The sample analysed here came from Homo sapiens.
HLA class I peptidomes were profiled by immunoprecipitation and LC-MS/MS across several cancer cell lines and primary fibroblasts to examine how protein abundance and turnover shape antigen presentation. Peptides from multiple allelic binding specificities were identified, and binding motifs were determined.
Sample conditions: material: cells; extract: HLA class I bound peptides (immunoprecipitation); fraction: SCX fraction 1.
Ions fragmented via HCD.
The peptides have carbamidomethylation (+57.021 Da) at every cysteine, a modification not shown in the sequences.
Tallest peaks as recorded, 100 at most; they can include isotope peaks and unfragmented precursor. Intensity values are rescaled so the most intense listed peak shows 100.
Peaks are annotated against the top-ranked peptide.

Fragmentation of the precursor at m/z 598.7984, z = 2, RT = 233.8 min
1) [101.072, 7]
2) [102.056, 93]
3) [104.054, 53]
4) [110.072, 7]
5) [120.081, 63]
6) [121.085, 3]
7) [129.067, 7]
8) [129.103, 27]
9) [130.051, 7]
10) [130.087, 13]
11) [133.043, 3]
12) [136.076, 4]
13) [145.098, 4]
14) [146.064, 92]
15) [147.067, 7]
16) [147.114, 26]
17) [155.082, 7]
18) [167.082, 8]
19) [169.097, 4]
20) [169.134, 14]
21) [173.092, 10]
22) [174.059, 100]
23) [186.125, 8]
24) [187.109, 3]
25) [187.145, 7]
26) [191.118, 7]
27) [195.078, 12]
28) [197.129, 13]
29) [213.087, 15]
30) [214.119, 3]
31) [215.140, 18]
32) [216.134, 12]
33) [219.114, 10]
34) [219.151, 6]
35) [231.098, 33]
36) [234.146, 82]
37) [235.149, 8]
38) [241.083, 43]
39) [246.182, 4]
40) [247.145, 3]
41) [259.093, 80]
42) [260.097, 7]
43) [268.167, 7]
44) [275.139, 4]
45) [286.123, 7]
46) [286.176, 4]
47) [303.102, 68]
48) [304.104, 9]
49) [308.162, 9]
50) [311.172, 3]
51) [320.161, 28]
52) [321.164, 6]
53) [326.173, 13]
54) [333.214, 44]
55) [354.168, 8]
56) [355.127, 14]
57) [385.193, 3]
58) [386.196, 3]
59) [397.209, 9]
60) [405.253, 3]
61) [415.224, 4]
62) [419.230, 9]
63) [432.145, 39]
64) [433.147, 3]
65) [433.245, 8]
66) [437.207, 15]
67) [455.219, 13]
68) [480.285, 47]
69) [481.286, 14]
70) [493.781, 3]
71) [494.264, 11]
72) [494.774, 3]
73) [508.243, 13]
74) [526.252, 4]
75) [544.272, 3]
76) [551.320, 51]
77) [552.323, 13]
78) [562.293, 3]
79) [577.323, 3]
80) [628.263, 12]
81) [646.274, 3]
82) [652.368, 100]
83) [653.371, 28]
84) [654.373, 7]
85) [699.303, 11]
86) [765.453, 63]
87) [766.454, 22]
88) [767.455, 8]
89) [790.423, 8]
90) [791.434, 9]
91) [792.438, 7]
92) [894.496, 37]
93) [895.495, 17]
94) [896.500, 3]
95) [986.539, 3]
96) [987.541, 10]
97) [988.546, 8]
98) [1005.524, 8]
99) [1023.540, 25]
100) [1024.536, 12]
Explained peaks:
147.114: y1
234.146: y2
333.214: y3
480.285: y4
551.320: y5
652.368: y6
765.453: y7
894.496: y8
1023.540: y9
174.059: b1
303.102: b2
432.145: b3
646.274: b5
129.103: y1-H2O
130.087: y1-NH3
216.134: y2-H2O
1005.524: y9-H2O
628.263: b5-H2O
699.303: b6-H2O
146.064: a1
145.098: internal TA-CO
155.082: internal TA-H2O
169.097: internal VS-H2O
173.092: internal TA
187.109: internal VS
187.145: internal LT-CO
191.118: internal AF-CO
197.129: internal LT-H2O
215.140: internal LT
219.114: internal AF
219.151: internal FV-CO
231.098: internal EE-CO
241.083: internal EE-H2O
247.145: internal FV
259.093: internal EE
268.167: internal LTA-H2O
286.176: internal LTA
320.161: internal TAF
419.230: internal TAFV
433.245: internal LTAF
102.056: E immonium
104.054: M immonium
120.081: F immonium
121.085: F immonium iso1
147.067: a1 iso1
235.149: y2 iso1
260.097: internal EE iso1
304.104: b2 iso1
321.164: internal TAF iso1
433.147: b3 iso1
481.286: y4 iso1
552.323: y5 iso1
653.371: y6 iso1
654.373: y6 iso2
766.454: y7 iso1
767.455: y7 iso2
895.495: y8 iso1
896.500: y8 iso2
1024.536: y9 iso1
Leading candidate: (+42.01)-MEELTAFVSK
P(correct): 0.99
Next best: n/a
PTMs: acetylation on the N-terminus; Precursor error: +2.3 ppm; Matched intensity: 84%; Cleavages seen: 9 of 9